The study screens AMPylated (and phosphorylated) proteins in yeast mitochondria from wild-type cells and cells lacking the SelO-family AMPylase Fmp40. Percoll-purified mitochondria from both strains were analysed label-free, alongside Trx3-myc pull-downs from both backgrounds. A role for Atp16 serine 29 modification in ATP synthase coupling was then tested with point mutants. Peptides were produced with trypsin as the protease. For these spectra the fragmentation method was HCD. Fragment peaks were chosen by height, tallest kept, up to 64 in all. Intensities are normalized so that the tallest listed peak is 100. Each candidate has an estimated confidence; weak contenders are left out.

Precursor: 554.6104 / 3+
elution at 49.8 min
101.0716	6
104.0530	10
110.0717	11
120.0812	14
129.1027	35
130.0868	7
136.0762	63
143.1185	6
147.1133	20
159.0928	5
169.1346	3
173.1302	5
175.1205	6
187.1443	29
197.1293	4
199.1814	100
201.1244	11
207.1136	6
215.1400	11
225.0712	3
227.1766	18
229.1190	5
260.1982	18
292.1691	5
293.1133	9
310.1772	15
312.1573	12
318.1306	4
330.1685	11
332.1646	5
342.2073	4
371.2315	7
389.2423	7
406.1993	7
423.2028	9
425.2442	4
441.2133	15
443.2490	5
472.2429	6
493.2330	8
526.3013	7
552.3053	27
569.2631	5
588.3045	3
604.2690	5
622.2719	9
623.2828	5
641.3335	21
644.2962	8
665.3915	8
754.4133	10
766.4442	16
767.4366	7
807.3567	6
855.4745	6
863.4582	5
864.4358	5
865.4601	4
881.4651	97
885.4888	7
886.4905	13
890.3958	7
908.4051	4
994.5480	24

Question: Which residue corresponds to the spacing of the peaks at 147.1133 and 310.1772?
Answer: Taking the difference yields 163.0639, in agreement with tyrosine (Y), residue mass 163.0633.

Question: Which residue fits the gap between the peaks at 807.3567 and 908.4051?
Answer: The residue mass of threonine (T) is 101.0477, which matches the gap of 101.0484.

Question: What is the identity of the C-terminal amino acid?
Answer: K, lysine.

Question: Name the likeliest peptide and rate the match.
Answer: KDIDN[Deamidated]GYTLSLMYK
Est. probability: 0.95
Other contenders: -

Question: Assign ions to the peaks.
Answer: 147.1133 (y(1)) | 310.1772 (y(2)) | 441.2133 (y(3)) | 641.3335 (y(5)) | 754.4133 (y(6)) | 855.4745 (y(7)) | 472.2429 (b(4)) | 644.2962 (b(6)) | 807.3567 (b(7)) | 908.4051 (b(8)) | 129.1027 (y(1)-H2O) | 130.0868 (y(1)-NH3) | 292.1691 (y(2)-H2O) | 569.2631 (b(5)-H2O) | 890.3958 (b(8)-H2O) | 332.1646 (internal SLM) | 104.0530 (M immonium) | 136.0762 (Y immonium)

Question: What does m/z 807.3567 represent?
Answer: Identity of m/z 807.3567: b(7) - the first 7 residues (KDIDNGY), charge 1+.